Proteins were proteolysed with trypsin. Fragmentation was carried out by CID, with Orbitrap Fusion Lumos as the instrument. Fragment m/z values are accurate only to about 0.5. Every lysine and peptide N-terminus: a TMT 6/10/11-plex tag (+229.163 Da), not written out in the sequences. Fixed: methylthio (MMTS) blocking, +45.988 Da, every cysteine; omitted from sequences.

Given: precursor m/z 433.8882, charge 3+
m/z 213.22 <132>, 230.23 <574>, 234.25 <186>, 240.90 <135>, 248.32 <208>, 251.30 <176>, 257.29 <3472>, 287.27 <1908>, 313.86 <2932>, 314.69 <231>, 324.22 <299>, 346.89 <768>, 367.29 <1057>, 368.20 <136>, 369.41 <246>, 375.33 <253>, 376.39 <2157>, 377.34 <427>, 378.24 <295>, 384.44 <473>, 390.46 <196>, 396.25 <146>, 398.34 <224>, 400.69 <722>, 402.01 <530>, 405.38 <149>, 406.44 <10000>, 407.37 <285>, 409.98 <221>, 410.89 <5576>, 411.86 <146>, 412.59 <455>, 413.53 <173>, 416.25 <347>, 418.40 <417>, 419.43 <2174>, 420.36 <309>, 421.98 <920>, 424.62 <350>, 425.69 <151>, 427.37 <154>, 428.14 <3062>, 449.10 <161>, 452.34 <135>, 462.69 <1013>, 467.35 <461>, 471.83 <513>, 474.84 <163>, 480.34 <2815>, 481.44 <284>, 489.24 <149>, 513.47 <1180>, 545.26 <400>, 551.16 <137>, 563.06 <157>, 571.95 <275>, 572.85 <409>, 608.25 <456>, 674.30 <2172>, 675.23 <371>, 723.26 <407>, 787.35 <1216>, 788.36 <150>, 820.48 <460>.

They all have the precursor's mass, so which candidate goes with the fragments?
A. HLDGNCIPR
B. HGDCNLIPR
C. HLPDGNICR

Answer: C
Matched b and y ions by option: 8 for A, 5 for B and 14 for C.

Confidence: confident
Annotation: 324.22 = y(2), 608.25 = y(5), 723.26 = y(6), 820.48 = y(7), 410.89 = y(7)++, 467.35 = y(8)++, 367.29 = b(1), 480.34 = b(2), 346.89 = b(4)++, 375.33 = b(5)++, 674.30 = b(4)-H2O, 428.14 = p-H2O+++, 368.20 = b(1) iso1, 481.44 = b(2) iso1, 675.23 = b(4)-H2O iso1